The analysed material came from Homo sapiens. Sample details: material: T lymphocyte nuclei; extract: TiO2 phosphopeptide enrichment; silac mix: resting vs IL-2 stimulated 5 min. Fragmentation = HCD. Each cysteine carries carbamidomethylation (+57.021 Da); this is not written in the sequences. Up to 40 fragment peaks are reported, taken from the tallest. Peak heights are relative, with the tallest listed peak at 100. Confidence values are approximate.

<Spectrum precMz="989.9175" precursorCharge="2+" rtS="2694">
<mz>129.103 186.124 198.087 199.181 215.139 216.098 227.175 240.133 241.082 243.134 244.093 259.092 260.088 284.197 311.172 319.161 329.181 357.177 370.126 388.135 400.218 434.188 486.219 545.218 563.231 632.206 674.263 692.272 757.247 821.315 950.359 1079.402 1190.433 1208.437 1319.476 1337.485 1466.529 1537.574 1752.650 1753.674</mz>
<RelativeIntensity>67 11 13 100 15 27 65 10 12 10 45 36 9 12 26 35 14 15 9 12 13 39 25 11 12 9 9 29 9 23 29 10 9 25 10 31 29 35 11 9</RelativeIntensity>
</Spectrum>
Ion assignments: 319.16 (y3 +GKD); 434.19 (y4 +D); 563.23 (y5 +E); 692.27 (y6 +E); 821.32 (y7 +E); 950.36 (y8 +E); 1079.40 (y9 +E); 1208.44 (y10 +E); 1337.49 (y11 +E); 1466.53 (y12 +E); 1537.57 (y13 +A); 1752.65 (y16 +GSA); 227.18 (b2 +LL); 284.20 (b3 +G); 545.22 (y5-H2O); 674.26 (y6-H2O); 1190.43 (y10-H2O); 1319.48 (y11-H2O); 199.18 (a2); 186.12 (internal GK); 198.09 (internal GSA-H2O); 216.10 (internal GSA); 241.08 (internal EE-H2O); 259.09 (internal EE); 329.18 (internal LGSA); 370.13 (internal EEE-H2O); 388.14 (internal EEE)
Candidates:
  LLGSAAEEEEEEEEDGKD (99%)
Formula: C79H123N19O40
Calculated mass: 1977.8175 Da
Mass error: +1.5 ppm
Matched intensity: 72%
Bond coverage: 13 of 17
Protein: Nucleolar protein 9 (NOP9, Q86U38)
Order not fixed by the main ion series: S4-A5, G16-D18